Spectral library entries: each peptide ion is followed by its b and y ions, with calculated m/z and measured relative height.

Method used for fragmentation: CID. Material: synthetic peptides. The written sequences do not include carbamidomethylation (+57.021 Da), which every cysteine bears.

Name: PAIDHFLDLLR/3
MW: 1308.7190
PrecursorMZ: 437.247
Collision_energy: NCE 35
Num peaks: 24
169.097 100 b2
175.119 40 y1
258.661 30 y4(2+)
267.637 300 b5(2+)
282.181 20 b3
288.203 70 y2
341.171 519 b6(2+)
388.737 250 y6(2+)
397.208 250 b4
401.287 260 y3
455.227 250 b8(2+)
457.266 280 y7(2+)
511.769 40 b9(2+)
514.780 170 y8(2+)
516.314 999 y4
534.267 699 b5
568.311 20 b10(2+)
571.322 589 y9(2+)
606.840 699 y10(2+)
629.398 819 y5
681.336 130 b6
776.466 220 y6
1022.531 10 b9
1028.552 10 y8

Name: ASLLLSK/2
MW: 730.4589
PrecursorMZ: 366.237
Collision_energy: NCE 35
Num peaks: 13
147.113 10 y1
159.076 250 b2
234.145 114 y2
272.160 62 b3
287.202 83 y5(2+)
330.718 21 y6(2+)
347.229 229 y3
385.245 94 b4
460.313 385 y4
498.329 83 b5
573.397 999 y5
585.361 21 b6
660.429 146 y6

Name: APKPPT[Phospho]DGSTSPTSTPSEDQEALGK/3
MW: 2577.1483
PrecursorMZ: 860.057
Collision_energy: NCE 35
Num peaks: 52
297.192 20 b3
317.218 20 y3
380.695 20 y7(2+)
388.255 30 y4
466.200 20 b9(2+)
488.733 80 y9(2+)
491.298 10 b5
517.298 20 y5
537.259 270 y10(2+)
560.240 20 b11(2+)
587.783 100 y11(2+)
608.766 20 b12(2+)
631.299 50 y12(2+)
645.357 60 y6
659.290 90 b13(2+)
672.312 50 b6
681.823 40 y13(2+)
702.806 40 b14(2+)
730.349 290 y14(2+)
753.330 80 b15(2+)
760.384 80 y7
773.865 120 y15(2+)
787.339 100 b7
801.856 170 b16(2+)
824.389 160 y16(2+)
844.360 50 b8
845.372 40 b17(2+)
889.426 30 y8
896.416 40 y18(2+)
909.893 20 b18(2+)
931.392 30 b9
953.929 20 y19(2+)
967.407 30 b19(2+)
976.458 90 y9
1031.436 10 b20(2+)
1032.440 50 b10
1073.511 999 y10
1092.963 40 y21(2+)
1095.957 10 b21(2+)
1119.472 80 b11
1131.476 20 b22(2+)
1141.489 60 y22(2+)
1174.559 100 y11
1188.018 60 b23(2+)
1205.536 20 y23(2+)
1216.525 20 b12
1261.591 70 y12
1317.572 30 b13
1362.638 20 y13
1404.604 10 b14
1459.691 30 y14
1505.652 30 b15

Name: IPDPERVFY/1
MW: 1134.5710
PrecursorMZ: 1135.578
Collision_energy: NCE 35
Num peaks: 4
584.319 50 y4
810.414 999 y6
925.441 80 y7
954.504 20 b8

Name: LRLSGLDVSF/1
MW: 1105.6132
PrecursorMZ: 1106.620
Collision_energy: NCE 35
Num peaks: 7
527.330 20 b5
640.414 30 b6
724.351 20 y7
755.441 999 b7
837.435 30 y8
854.509 50 b8
941.541 70 b9

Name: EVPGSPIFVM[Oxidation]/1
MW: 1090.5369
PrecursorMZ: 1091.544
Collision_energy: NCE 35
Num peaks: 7
412.190 20 y3
622.327 150 y5
680.361 70 b7
709.359 20 y6
827.430 60 b8
863.433 999 y8
926.498 160 b9

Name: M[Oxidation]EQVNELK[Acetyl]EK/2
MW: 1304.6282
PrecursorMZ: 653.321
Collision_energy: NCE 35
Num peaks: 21
276.155 90 y2
277.085 150 b2
401.719 60 y6(2+)
405.144 350 b3
446.261 519 y3
451.253 40 y7(2+)
504.212 529 b4
515.747 170 b8(2+)
559.345 629 y4
579.804 130 y9(2+)
580.269 170 b9(2+)
618.255 280 b5
688.388 270 y5
747.298 190 b6
802.430 999 y6
860.382 220 b7
901.499 659 y7
1029.557 430 y8
1030.487 280 b8
1158.600 40 y9
1159.530 80 b9

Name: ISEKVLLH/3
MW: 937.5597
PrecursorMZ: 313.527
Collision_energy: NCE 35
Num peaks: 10
156.077 70 y1
201.123 30 b2
241.160 40 y4(2+)
269.161 20 y2
279.168 20 b5(2+)
305.208 30 y5(2+)
369.729 80 y6(2+)
382.245 50 y3
413.245 999 y7(2+)
481.313 40 y4

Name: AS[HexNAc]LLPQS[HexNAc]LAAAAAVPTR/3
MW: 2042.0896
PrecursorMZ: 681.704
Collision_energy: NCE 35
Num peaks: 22
272.166 20 y5(2+)
373.219 869 y3
378.722 20 y8(2+)
414.240 20 y9(2+)
470.782 30 y10(2+)
472.288 999 y4
475.240 20 b3
543.325 739 y5
588.324 90 b4
614.362 689 y6
615.838 130 y11(2+)
685.399 10 y7
728.394 170 y13(2+)
756.436 220 y8
784.936 20 y14(2+)
813.435 10 b6
827.473 120 y9
841.478 150 y15(2+)
940.557 10 y10
986.534 20 y16(2+)
1103.547 10 b7
1455.780 10 y13

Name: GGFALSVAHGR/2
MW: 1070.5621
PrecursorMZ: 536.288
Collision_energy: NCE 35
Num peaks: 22
175.119 70 y1
232.140 90 y2
262.119 110 b3
270.156 10 y5(2+)
313.672 120 y6(2+)
333.156 220 b4
369.199 220 y3
370.214 120 y7(2+)
405.733 180 y8(2+)
420.722 30 b9(2+)
440.236 480 y4
446.240 120 b5
449.233 20 b10(2+)
479.267 180 y9(2+)
507.778 70 y10(2+)
626.337 999 y6
632.340 50 b7
703.377 100 b8
739.421 400 y7
810.458 80 y8
840.436 110 b9
897.458 30 b10

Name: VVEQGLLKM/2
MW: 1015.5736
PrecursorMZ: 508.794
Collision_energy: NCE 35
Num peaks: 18
150.058 120 y1
199.144 200 b2
278.153 330 y2
281.175 10 y5(2+)
328.187 80 b3
345.204 20 y6(2+)
391.237 150 y3
409.726 60 y7(2+)
434.269 549 b8(2+)
456.245 120 b4
459.260 50 y8(2+)
561.343 120 y5
626.351 200 b6
689.401 130 y6
739.435 999 b7
818.444 769 y7
867.530 549 b8
917.512 50 y8

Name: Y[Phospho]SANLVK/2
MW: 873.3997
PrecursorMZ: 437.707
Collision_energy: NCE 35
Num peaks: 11
147.113 350 y1
246.181 330 y2
331.069 300 b2
359.265 140 y3
402.106 30 b3
473.308 180 y4
516.149 80 b4
544.345 719 y5
629.233 360 b5
631.377 130 y6
728.302 999 b6

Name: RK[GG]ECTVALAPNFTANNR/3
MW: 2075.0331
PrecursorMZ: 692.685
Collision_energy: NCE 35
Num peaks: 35
289.162 10 y2
399.246 10 b2
403.205 30 y3
444.721 20 b6(2+)
467.230 420 y8(2+)
474.242 40 y4
480.240 80 b7(2+)
502.749 90 y9(2+)
528.289 70 b3
536.782 150 b8(2+)
559.291 40 y10(2+)
572.301 999 b9(2+)
575.290 70 y5
594.810 40 y11(2+)
620.827 40 b10(2+)
644.344 20 y12(2+)
677.848 80 b11(2+)
722.358 50 y6
751.383 80 b12(2+)
789.367 10 b5
801.906 40 b13(2+)
836.401 20 y7
837.425 50 b14(2+)
839.404 20 y15(2+)
888.436 60 b6
894.446 30 b15(2+)
933.454 699 y8
951.468 20 b16(2+)
959.473 30 b7
960.473 20 y16(2+)
1004.491 90 y9
1072.557 30 b8
1117.575 30 y10
1143.594 140 b9
1188.612 20 y11